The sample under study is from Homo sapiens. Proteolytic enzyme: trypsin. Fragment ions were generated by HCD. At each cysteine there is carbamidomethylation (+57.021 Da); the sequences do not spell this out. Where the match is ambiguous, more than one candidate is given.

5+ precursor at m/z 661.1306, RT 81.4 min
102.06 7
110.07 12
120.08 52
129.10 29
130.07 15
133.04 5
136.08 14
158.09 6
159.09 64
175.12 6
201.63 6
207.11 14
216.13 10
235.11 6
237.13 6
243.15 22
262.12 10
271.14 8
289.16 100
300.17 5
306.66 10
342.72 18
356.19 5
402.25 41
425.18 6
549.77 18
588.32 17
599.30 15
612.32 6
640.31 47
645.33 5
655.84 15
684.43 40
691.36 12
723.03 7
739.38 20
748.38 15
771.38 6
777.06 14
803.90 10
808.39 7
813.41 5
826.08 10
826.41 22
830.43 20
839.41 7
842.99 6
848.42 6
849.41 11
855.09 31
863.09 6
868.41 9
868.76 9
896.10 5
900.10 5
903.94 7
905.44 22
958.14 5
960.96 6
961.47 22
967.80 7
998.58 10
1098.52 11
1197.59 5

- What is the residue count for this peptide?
  Peptide length = 30 residues.

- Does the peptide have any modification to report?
  No modification to report.

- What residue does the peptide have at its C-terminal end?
  Arginine, R.

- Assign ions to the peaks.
  175.12 = y1 +R, 289.16 = y3 +GG, 402.25 = y4 +L, 201.63 = y4²⁺, 588.32 = y5 +W, 830.43 = y8 +GGQ, 961.47 = y9 +M, 1098.52 = y10 +H, 549.77 = y10²⁺, 1197.59 = y11 +V, 599.30 = y11²⁺, 655.84 = y12²⁺ +I, 691.36 = y13²⁺ +A, 748.38 = y14²⁺ +N, 848.42 = y16²⁺ +AE, 777.06 = y21³⁺, 826.08 = y22³⁺ +F, 855.09 = y23³⁺ +S, 216.13 = b2 +SK, 640.31 = b6, 739.38 = b7 +V, 826.41 = b8 +S, 803.90 = b14²⁺, 839.41 = b15²⁺ +A, 903.94 = b16²⁺ +E, 960.96 = b17²⁺ +N, 905.44 = b25³⁺, 158.09 = y1-NH3, 808.39 = b8-H2O, 612.32 = a6, 207.11 = int. SF-CO, 235.11 = int. SF, 237.13 = int. VH, 243.15 = int. NK, 300.17 = int. WL, 425.18 = int. FYN, 102.06 = E immonium, 110.07 = H immonium, 120.08 = F immonium, 136.08 = Y immonium, 159.09 = W immonium

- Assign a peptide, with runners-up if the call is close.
  SKGYGFVSFYNKLDAENAIVHMGGQWLGGR
Confidence: near certain, 99%

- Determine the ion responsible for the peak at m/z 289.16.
  That's y3 at m/z 289.16, in other words the last 3 residues (GGR), charge 1+.